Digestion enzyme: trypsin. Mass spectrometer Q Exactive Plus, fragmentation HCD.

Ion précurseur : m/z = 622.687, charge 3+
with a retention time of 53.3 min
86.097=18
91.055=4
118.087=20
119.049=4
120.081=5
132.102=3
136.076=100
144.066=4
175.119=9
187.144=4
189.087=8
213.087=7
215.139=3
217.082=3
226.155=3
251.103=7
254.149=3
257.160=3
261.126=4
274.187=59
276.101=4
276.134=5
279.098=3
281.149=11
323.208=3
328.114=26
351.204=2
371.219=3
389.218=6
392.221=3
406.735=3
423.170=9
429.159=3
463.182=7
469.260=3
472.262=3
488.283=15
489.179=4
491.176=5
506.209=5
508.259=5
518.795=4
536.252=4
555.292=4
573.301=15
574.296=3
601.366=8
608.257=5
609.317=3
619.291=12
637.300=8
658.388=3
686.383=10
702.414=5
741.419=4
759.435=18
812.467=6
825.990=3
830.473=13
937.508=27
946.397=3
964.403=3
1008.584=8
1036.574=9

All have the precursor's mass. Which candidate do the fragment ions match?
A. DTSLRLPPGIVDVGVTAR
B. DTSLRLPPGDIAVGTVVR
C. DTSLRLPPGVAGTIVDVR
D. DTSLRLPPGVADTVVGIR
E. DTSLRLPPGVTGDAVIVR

Option C: DTSLRLPPGVAGTIVDVR. b and y ion matches: 7 for A, 8 for B, 16 for C, 11 for D and 11 for E.

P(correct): 99%
Ions assigned: 274.187 is y2 | 937.508 is b9 | 86.097 is imm. L/I | 759.435 is y7 | 488.283 is y4 | 573.301 is b5 | 830.473 is y8 | 686.383 is b6 | 175.119 is y1 | 1036.574 is b10 | 601.366 is y5 | 1008.584 is a10 | 189.087 is a2 | 812.467 is y8-H2O | 389.218 is y3 | 702.414 is y6 | 555.292 is b5-H2O | 187.144 is int(TI-CO) | 518.795 is b10++ | 741.419 is y7-H2O | 658.388 is a6 | 217.082 is b2 | 469.260 is b9++ | 406.735 is y8-H2O++ | 215.139 is int(TI) | 392.221 is b7++ | 254.149 is int(PGV) | 371.219 is y7-H2O++ | 257.160 is y2-NH3 | 351.204 is int(PPGV)